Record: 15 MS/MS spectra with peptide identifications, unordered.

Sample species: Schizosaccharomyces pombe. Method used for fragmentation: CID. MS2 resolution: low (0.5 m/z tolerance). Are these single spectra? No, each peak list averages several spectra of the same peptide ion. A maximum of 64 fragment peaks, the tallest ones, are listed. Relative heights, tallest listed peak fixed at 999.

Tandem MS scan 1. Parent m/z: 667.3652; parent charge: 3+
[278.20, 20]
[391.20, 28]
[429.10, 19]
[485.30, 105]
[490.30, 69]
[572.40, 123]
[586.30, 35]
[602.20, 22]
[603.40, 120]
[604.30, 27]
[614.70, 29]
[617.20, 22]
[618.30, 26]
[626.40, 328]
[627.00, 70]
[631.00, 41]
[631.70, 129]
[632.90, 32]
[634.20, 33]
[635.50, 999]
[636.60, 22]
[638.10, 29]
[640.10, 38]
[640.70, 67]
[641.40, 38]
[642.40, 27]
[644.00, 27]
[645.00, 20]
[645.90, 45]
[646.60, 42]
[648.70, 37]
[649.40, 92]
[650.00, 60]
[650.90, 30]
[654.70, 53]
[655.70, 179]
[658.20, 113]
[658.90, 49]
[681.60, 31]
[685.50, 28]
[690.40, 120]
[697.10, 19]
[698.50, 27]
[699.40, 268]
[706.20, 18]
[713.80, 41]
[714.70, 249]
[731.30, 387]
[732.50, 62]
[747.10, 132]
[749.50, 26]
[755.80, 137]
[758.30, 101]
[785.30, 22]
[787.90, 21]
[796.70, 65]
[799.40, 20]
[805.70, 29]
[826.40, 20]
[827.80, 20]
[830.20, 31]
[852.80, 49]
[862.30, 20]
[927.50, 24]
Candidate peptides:
  YNLVLQPQSGTNLSPLQK (secure, 99%)
Source protein: Probable ADP-ribosylation factor-binding protein C25H2.16c (SPBC25H2.16c, P87157)
Assignments: 485.30 y4, 572.40 y5 +S, 685.50 y6 +L, 799.40 y7 +N, 635.50 y12^2+, 699.40 y13^2+ +Q, 755.80 y14^2+ +L, 278.20 b2 +YN, 391.20 b3 +L, 490.30 b4 +V, 603.40 b5 +L, 731.30 b6 +Q, 658.20 b12^2+, 714.70 b13^2+ +L, 758.30 b14^2+ +S, 927.50 b17^2+ +PLQ, 626.40 y12-18^2+, 690.40 y13-18^2+, 747.10 y14-18^2+, 649.40 b12-18^2+, 604.30 b5 M+1

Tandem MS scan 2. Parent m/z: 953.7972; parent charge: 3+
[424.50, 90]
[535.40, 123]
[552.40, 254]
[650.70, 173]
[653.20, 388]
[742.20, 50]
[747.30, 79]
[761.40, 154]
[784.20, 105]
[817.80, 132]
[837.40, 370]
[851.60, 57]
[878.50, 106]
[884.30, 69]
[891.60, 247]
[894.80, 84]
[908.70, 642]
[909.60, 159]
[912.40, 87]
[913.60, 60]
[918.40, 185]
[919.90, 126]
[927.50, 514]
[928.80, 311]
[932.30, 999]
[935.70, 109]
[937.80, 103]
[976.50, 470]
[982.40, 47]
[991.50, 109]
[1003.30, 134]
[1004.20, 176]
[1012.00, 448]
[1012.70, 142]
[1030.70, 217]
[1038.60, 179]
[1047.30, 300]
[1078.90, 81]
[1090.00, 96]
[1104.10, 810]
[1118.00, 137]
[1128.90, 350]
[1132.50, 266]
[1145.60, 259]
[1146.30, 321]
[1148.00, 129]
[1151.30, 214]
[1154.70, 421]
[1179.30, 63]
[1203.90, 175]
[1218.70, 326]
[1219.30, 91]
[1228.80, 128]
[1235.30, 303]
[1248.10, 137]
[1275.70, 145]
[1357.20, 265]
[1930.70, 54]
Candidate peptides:
  YNLNVSGTVAHEWYM(ox)GIAAITQNYK (secure, 99%)
Source protein: Probable nicotinate phosphoribosyltransferase (SPAC1486.06, Q9UTK3)
Assignments: 552.40 y4, 653.20 y5 +T, 837.40 y7 +AI, 908.70 y8 +A, 1128.90 y20^2+, 1235.30 y22^2+ +NV, 891.60 b15^2+, 919.90 b16^2+ +G, 976.50 b17^2+ +I, 1012.00 b18^2+ +A, 1047.30 b19^2+ +A, 1104.10 b20^2+ +I, 1154.70 b21^2+ +T, 1218.70 b22^2+ +Q, 1275.70 b23^2+ +N, 1357.20 b24^2+ +Y, 535.40 y4-17, 747.30 y20-17^3+, 1038.60 b19-18^2+, 1145.60 b21-18^2+, 991.50 a10, 817.80 b14^2+ or y22-18^3+, 909.60 y8 M+1

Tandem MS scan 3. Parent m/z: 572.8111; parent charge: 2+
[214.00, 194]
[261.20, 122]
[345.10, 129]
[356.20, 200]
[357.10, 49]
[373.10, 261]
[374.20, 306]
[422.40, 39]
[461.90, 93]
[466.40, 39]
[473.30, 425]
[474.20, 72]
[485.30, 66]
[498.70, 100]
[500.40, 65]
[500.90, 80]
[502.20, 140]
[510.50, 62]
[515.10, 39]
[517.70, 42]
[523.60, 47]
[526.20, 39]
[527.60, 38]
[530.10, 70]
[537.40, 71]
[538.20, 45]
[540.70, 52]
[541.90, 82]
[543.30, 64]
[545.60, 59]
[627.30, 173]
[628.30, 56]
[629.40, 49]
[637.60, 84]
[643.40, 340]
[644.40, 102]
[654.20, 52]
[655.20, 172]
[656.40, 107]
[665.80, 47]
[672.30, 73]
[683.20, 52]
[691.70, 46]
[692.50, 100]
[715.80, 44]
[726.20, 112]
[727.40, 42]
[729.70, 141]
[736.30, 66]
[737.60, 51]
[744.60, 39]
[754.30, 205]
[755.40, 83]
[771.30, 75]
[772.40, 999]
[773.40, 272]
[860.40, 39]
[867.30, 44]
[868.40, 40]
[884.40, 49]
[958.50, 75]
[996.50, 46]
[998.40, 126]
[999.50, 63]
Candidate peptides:
  WWEGLVINK (secure, 99%)
Source protein: Meiotically up-regulated gene 35 protein (mug35, O94435)
Assignments: 261.20 y2 +NK, 374.20 y3 +I, 473.30 y4 +V, 643.40 y6 +GL, 772.40 y7 +E, 958.50 y8 +W, 373.10 b2 +WW, 502.20 b3 +E, 672.30 b5 +GL, 771.30 b6 +V, 884.40 b7 +I, 998.40 b8 +N, 356.20 y3-18, 654.20 b5-18, 345.10 a2, 644.40 y6 M+1, 773.40 y7 M+1, 999.50 b8 M+1

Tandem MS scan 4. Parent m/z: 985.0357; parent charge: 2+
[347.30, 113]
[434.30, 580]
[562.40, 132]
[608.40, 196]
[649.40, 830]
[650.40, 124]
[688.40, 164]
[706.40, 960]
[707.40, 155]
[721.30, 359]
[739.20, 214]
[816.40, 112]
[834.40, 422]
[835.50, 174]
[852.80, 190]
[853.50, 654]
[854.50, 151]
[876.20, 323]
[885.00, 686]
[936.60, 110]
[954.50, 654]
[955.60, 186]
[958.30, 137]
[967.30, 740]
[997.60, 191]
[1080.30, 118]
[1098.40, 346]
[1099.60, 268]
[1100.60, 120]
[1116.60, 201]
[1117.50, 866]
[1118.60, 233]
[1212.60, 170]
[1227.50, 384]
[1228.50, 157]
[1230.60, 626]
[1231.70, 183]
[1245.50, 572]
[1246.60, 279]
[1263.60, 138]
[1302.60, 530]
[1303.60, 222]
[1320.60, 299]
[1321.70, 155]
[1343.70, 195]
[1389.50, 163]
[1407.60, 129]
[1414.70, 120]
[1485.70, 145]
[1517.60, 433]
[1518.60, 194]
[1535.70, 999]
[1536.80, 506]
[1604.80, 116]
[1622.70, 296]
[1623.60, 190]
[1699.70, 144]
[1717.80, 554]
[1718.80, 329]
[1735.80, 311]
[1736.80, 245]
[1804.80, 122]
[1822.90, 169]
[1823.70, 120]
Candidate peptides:
  TVPSVAAIIYTFGSQSISK (secure, 99%)
Source protein: Probable ATP-citrate synthase subunit 1 (SPBC1703.07, Q9P7W3)
Assignments: 347.30 y3 +ISK, 434.30 y4 +S, 562.40 y5 +Q, 649.40 y6 +S, 706.40 y7 +G, 853.50 y8 +F, 954.50 y9 +T, 1117.50 y10 +Y, 1230.60 y11 +I, 1343.70 y12 +I, 1414.70 y13 +A, 1485.70 y14 +A, 885.00 y17^2+ +PSV, 739.20 b8, 1116.60 b11 +IYT, 1263.60 b12 +F, 1320.60 b13 +G, 1407.60 b14 +S, 1535.70 b15 +Q, 1622.70 b16 +S, 1735.80 b17 +I, 1822.90 b18 +S, 688.40 y7-18, 1212.60 y11-18, 608.40 b7-18, 721.30 b8-18, 834.40 b9-18, 997.60 b10-18, 1302.60 b13-18, 1604.80 b16-18, 1717.80 b17-18, 1804.80 b18-18, 650.40 y6 M+1, 707.40 y7 M+1, 835.50 b9-18 M+1, 854.50 y8 M+1, 955.60 y9 M+1, 1118.60 y10 M+1, 1231.70 y11 M+1, 1303.60 b13-18 M+1, 1321.70 b13 M+1, 1536.80 b15 M+1, 1623.60 b16 M+1, 1718.80 b17-18 M+1, 1736.80 b17 M+1

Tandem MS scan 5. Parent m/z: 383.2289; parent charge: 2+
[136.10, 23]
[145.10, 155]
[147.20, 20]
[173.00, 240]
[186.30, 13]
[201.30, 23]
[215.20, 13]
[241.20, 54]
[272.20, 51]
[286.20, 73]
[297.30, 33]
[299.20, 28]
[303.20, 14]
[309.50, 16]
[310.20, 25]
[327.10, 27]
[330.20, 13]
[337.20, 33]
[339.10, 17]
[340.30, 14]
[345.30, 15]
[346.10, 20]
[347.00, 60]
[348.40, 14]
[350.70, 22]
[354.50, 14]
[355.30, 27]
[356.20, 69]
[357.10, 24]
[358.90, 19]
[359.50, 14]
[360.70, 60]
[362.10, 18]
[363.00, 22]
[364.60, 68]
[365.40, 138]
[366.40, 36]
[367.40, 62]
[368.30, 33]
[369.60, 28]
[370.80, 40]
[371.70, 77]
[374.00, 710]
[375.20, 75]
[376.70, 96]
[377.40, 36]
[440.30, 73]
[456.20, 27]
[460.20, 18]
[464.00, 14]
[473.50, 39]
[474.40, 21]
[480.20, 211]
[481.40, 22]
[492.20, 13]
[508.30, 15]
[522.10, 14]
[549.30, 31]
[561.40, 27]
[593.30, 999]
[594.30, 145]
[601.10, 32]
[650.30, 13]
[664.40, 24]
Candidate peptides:
  TALVAYK (probable, 95%)
Source protein: SAGA complex/transcription factor TFIID complex subunit Taf5 (taf5, O13282)
Assignments: 147.20 y1 +K, 310.20 y2 +Y, 480.20 y4 +VA, 593.30 y5 +L, 664.40 y6 +A, 173.00 b2 +TA, 286.20 b3 +L, 456.20 b5 +VA, 145.10 a2, 374.00 parent-18^2+, 136.10 imm Y, 481.40 y4 M+1, 594.30 y5 M+1

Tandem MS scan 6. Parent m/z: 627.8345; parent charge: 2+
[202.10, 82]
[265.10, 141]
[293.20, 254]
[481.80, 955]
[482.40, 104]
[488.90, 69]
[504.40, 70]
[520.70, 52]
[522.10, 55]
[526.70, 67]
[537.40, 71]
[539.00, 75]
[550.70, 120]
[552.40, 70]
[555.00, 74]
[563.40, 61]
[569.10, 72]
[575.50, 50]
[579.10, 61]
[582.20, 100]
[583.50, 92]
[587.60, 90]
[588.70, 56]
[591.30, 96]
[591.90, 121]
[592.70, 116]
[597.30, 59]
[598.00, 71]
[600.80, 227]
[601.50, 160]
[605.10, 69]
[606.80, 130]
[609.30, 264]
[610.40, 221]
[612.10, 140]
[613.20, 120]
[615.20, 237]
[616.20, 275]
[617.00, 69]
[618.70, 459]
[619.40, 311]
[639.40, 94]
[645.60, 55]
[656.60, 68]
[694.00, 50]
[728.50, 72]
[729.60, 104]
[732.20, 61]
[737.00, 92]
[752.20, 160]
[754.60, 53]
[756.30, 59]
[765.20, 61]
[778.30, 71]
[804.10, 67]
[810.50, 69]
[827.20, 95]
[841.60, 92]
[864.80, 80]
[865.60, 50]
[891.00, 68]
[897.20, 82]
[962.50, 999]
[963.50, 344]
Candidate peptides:
  YEPILSYLEK (secure, 99%)
Source protein: Vacuolar morphogenesis protein 6 (vam6, O13955)
Assignments: 552.40 y4, 639.40 y5 +S, 752.20 y6 +L, 962.50 y8 +PI, 481.80 y8^2+, 293.20 b2 +YE, 616.20 b5 +PIL, 265.10 a2, 618.70 parent-18^2+, 963.50 y8 M+1

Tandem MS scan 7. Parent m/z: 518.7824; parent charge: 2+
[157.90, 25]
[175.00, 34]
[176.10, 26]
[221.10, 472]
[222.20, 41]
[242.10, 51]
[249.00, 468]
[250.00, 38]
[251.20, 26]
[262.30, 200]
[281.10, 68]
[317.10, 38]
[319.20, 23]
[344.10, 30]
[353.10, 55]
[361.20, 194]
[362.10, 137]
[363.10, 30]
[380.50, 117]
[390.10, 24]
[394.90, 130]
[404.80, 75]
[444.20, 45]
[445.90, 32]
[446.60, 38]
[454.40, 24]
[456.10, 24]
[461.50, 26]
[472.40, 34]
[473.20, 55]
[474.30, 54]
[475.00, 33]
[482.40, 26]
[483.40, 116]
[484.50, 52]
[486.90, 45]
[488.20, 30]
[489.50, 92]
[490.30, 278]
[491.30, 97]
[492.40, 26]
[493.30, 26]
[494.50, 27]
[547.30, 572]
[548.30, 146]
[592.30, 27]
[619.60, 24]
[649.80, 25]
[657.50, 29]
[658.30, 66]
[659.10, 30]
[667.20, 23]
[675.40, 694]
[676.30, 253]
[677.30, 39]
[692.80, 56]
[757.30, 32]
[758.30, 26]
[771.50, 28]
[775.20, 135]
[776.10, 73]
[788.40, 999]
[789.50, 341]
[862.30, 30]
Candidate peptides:
  TFIQWVSR (secure, 99%)
Source protein: Probable glutamine--tRNA ligase (qrs1, Q9Y7Y8)
Assignments: 175.00 y1 +R, 262.30 y2 +S, 361.20 y3 +V, 547.30 y4 +W, 675.40 y5 +Q, 788.40 y6 +I, 394.90 y6^2+, 249.00 b2 +TF, 490.30 b4 +IQ, 775.20 b6 +WV, 862.30 b7 +S, 473.20 b4-17, 757.30 b6-18, 221.10 a2, 491.30 b4 M+1, 548.30 y4 M+1, 776.10 b6 M+1, 789.50 y6 M+1

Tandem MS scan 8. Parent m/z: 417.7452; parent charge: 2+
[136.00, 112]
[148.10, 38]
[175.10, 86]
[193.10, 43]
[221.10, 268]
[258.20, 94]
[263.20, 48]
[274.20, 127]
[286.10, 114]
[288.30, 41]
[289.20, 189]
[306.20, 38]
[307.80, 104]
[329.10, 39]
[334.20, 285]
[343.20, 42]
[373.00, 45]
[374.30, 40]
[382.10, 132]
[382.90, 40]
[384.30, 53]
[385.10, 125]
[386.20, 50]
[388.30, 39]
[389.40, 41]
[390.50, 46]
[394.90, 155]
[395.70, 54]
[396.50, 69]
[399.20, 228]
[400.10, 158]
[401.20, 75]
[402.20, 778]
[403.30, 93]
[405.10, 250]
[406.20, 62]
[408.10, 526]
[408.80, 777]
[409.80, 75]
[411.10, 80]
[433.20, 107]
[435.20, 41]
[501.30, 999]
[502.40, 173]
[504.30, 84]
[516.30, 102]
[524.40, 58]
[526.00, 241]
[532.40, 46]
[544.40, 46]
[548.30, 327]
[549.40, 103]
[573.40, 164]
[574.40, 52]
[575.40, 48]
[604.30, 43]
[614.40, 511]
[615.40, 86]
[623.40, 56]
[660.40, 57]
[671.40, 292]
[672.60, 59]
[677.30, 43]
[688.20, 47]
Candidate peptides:
  YGLVQVR (secure, 99%)
Source protein: Ribosome biogenesis protein bms1 (bms1, O94653)
Assignments: 175.10 y1 +R, 274.20 y2 +V, 402.20 y3 +Q, 501.30 y4 +V, 614.40 y5 +L, 307.80 y5^2+, 671.40 y6 +G, 221.10 b2 +YG, 334.20 b3 +L, 433.20 b4 +V, 660.40 b6 +QV, 384.30 y3-18, 193.10 a2, 306.20 a3, 408.80 parent-18^2+, 403.30 y3 M+1, 502.40 y4 M+1, 615.40 y5 M+1, 672.60 y6 M+1

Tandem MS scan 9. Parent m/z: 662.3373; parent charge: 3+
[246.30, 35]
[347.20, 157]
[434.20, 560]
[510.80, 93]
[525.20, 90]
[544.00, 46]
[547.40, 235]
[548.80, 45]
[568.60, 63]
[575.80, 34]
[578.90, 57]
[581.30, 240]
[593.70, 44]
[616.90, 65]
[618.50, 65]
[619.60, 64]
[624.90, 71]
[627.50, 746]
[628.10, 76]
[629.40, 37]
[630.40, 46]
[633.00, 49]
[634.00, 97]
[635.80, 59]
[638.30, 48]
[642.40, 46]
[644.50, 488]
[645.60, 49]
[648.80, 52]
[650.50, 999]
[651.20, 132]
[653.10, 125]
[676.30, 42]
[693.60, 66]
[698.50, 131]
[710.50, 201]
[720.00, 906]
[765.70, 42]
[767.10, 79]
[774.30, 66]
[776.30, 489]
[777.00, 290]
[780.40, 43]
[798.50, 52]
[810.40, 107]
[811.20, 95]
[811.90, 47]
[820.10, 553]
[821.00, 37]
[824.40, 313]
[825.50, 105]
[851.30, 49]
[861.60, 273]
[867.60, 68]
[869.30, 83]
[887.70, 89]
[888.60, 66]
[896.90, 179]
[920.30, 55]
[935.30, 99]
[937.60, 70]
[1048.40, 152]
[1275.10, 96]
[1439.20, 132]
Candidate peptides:
  TFVNQTEDIINYLSTAR (secure, 99%)
Source protein: ENTH domain-containing protein C19F8.03c (SPBC19F8.03c, O60167)
Assignments: 246.30 y2 +AR, 347.20 y3 +T, 434.20 y4 +S, 547.40 y5 +L, 710.50 y6 +Y, 824.40 y7 +N, 937.60 y8 +I, 698.50 y12^2+, 869.30 y15^2+ +VNQ, 935.30 b8, 1048.40 b9 +I, 525.20 b9^2+, 581.30 b10^2+ +I, 638.30 b11^2+ +N, 720.00 b12^2+ +Y, 776.30 b13^2+ +L, 820.10 b14^2+ +S, 810.40 y14-18^2+, 629.40 b11-18^2+, 861.60 b15-18^2+, 896.90 b16-18^2+, 825.50 y7 M+1

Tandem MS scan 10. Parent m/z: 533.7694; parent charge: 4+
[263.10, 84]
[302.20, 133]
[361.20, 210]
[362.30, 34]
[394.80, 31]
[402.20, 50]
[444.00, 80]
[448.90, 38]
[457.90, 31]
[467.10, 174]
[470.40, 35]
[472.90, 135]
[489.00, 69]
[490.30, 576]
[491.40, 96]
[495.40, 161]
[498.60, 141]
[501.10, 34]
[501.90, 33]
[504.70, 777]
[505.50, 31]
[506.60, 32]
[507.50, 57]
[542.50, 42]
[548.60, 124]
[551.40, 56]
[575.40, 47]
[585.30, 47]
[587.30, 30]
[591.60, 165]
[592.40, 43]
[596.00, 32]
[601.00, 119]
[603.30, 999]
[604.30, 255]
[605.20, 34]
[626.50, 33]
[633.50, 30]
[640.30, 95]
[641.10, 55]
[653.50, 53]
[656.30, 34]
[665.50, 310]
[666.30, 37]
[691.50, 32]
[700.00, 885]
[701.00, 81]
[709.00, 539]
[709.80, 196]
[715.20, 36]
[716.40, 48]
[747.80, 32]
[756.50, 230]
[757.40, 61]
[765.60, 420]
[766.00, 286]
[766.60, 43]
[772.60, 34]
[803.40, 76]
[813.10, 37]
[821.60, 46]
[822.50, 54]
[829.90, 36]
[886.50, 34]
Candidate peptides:
  YFHHATSLGSVESLIEWR (secure, 99%)
Source protein: Uncharacterized trans-sulfuration enzyme C23A1.14c (SPAC23A1.14c, O42851)
Assignments: 361.20 y2 +WR, 490.30 y3 +E, 603.30 y4 +I, 302.20 y4^2+, 716.40 y5 +L, 803.40 y6 +S, 656.30 b5, 601.00 b11^2+, 665.50 b12^2+ +E, 709.00 b13^2+ +S, 765.60 b14^2+ +L, 548.60 b15^3+ +I, 886.50 b16^2+ +E, 700.00 b13-18^2+, 756.50 b14-18^2+, 467.10 y7^2+ or b13-18^3+, 591.60 b16^3+ or b11-18^2+, 362.30 y2 M+1, 491.40 y3 M+1, 604.30 y4 M+1

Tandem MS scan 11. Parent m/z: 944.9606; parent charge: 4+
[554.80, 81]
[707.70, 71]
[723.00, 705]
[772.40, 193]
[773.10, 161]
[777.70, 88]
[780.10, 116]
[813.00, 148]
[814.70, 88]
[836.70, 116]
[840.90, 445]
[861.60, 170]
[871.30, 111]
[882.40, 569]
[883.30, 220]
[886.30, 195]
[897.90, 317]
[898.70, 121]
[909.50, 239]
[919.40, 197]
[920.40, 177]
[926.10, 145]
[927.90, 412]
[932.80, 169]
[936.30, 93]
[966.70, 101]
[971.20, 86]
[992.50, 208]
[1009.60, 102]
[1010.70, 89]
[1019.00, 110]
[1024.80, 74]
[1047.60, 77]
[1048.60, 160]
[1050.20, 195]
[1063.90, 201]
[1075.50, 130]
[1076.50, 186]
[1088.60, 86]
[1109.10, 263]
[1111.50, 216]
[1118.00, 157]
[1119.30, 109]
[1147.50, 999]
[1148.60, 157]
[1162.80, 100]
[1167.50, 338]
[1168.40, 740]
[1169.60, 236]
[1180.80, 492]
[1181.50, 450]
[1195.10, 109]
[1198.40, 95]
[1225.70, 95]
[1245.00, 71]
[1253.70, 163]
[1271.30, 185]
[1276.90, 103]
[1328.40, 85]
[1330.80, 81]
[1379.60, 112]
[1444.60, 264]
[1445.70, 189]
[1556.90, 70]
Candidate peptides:
  THVHDFIEEYGLDANELIHVPSIQHPGHWETR (secure, 99%)
Source protein: Probable sulfite reductase [NADPH] flavoprotein component (SPCC584.01c, Q09878)
Assignments: 882.40 y7, 1147.50 y9 +QH, 1444.60 y12 +PSI, 723.00 y12^2+, 840.90 y14^2+ +HV, 897.90 y15^2+ +I, 1019.00 y17^2+ +EL, 1075.50 y18^2+ +N, 1111.50 y19^2+ +A, 1168.40 y20^2+ +D, 1253.70 y22^2+ +GL, 554.80 b9^2+, 1328.40 b11 +YG, 1556.90 b13 +LD, 871.30 b15^2+ +AN, 936.30 b16^2+ +E, 992.50 b17^2+ +L, 1118.00 b19^2+ +IH, 1167.50 b20^2+ +V, 1379.60 b24^2+, 883.30 y7 M+1, 1148.60 y9 M+1, 1445.70 y12 M+1

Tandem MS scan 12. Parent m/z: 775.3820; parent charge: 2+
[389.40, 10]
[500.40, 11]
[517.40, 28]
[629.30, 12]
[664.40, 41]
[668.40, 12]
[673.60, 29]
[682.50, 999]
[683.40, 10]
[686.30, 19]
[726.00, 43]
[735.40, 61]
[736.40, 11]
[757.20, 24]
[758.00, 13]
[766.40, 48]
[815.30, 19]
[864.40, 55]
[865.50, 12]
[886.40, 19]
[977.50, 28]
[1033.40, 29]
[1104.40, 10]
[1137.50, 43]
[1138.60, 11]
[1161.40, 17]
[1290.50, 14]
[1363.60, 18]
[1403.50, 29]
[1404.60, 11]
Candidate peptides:
  VSPEC(cam)LEAFQELK (secure, 99%)
Source protein: Cofilin (cof1, P78929)
Assignments: 517.40 y4, 664.40 y5 +F, 735.40 y6 +A, 864.40 y7 +E, 977.50 y8 +L, 1137.50 y9 +C(cam), 682.50 y11^2+ +PE, 726.00 y12^2+ +S, 686.30 b6, 815.30 b7 +E, 1033.40 b9 +AF, 1290.50 b11 +QE, 1403.50 b12 +L, 766.40 parent-18^2+, 736.40 y6 M+1, 865.50 y7 M+1, 1138.60 y9 M+1, 1404.60 b12 M+1

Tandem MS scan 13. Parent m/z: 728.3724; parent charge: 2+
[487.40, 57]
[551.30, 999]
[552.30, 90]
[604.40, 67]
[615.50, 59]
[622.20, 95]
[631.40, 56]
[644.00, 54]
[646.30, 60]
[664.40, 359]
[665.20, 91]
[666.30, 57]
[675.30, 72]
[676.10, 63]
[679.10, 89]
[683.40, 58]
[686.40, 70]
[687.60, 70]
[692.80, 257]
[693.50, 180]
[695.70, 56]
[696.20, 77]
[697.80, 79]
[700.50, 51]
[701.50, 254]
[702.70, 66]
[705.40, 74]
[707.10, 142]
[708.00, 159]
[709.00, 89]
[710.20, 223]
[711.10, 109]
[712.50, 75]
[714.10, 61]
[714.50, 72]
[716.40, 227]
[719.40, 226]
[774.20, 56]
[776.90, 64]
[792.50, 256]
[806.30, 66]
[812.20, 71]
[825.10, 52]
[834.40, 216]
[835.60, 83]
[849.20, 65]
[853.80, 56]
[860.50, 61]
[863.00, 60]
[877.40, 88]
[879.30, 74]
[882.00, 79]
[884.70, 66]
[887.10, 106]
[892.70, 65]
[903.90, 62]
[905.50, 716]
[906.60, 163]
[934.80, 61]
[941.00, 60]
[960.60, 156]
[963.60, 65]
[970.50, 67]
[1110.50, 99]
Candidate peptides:
  VFVFEGILPM(ox)C(cam)K (secure, 99%)
Source protein: Mitochondrial metalloendopeptidase OMA1 (oma1, Q9P7G4)
Assignments: 551.30 y4, 664.40 y5 +L, 834.40 y7 +GI, 1110.50 y9 +FE, 622.20 b5, 792.50 b7 +GI, 905.50 b8 +L, 646.30 y5-18, 604.40 b5-18, 679.10 y11^2+ or b6, 719.40 parent-18^2+, 552.30 y4 M+1, 835.60 y7 M+1, 906.60 b8 M+1

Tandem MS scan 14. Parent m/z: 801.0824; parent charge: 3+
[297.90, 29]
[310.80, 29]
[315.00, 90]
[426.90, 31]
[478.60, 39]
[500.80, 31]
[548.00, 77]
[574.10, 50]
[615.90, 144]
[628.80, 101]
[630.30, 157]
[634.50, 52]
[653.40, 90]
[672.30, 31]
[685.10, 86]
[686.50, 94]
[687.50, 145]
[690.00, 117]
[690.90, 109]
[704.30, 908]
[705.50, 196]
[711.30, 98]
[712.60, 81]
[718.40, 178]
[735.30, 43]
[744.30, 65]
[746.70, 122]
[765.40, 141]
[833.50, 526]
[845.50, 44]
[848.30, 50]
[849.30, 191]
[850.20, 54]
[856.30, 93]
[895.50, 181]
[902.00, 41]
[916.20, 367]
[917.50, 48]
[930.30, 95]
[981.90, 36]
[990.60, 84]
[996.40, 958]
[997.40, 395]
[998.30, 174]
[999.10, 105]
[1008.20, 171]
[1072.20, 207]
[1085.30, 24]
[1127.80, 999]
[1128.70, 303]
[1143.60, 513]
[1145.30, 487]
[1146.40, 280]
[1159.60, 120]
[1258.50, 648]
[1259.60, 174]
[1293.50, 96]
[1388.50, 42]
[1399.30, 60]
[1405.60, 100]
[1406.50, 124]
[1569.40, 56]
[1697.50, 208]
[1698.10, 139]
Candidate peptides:
  VEAGADFIITQIFYEPEAFIK (probable, 90%)
Source protein: Methylenetetrahydrofolate reductase 2 (met11, O74927)
Assignments: 704.30 y6, 833.50 y7 +E, 996.40 y8 +Y, 1143.60 y9 +F, 628.80 y10^2+ +I, 856.30 y14^2+, 930.30 y15^2+ +F, 690.00 b7, 916.20 b9 +II, 1145.30 b11 +TQ, 1258.50 b12 +I, 630.30 b12^2+, 1405.60 b13 +F, 1697.50 b15 +YE, 849.30 b15^2+, 1127.80 b20^2+, 672.30 b7-18, 997.40 y8 M+1, 1146.40 b11 M+1, 1259.60 b12 M+1

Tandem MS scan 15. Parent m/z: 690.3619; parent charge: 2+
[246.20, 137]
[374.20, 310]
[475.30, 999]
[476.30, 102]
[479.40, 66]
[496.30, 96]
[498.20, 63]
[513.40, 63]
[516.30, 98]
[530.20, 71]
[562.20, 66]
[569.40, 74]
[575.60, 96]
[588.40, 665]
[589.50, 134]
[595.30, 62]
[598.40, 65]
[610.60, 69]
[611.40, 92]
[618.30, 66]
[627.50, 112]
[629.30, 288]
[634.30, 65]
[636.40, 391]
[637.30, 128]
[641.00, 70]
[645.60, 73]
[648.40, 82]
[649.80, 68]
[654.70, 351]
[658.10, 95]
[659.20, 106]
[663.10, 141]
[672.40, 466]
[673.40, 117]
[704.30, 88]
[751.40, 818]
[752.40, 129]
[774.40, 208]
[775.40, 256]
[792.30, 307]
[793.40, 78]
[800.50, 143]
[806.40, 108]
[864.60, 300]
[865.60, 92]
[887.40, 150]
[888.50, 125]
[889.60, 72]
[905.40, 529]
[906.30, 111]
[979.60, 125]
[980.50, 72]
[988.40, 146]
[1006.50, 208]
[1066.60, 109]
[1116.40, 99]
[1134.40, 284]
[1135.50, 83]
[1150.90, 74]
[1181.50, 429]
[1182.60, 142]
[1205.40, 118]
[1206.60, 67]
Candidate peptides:
  VVDSDLYITQAR (secure, 99%)
Source protein: Tetratricopeptide repeat protein 1 (tpr1, O42668)
Assignments: 246.20 y2 +AR, 374.20 y3 +Q, 475.30 y4 +T, 588.40 y5 +I, 751.40 y6 +Y, 864.60 y7 +L, 979.60 y8 +D, 1066.60 y9 +S, 1181.50 y10 +D, 641.00 y11^2+ +V, 516.30 b5, 629.30 b6 +L, 792.30 b7 +Y, 905.40 b8 +I, 1006.50 b9 +T, 1134.40 b10 +Q, 1205.40 b11 +A, 498.20 b5-18, 611.40 b6-18, 774.40 b7-18, 887.40 b8-18, 988.40 b9-18, 1116.40 b10-18, 476.30 y4 M+1, 589.50 y5 M+1, 752.40 y6 M+1, 793.40 b7 M+1, 865.60 y7 M+1, 906.30 b8 M+1, 980.50 y8 M+1, 1135.50 b10 M+1, 1182.60 y10 M+1, 1206.60 b11 M+1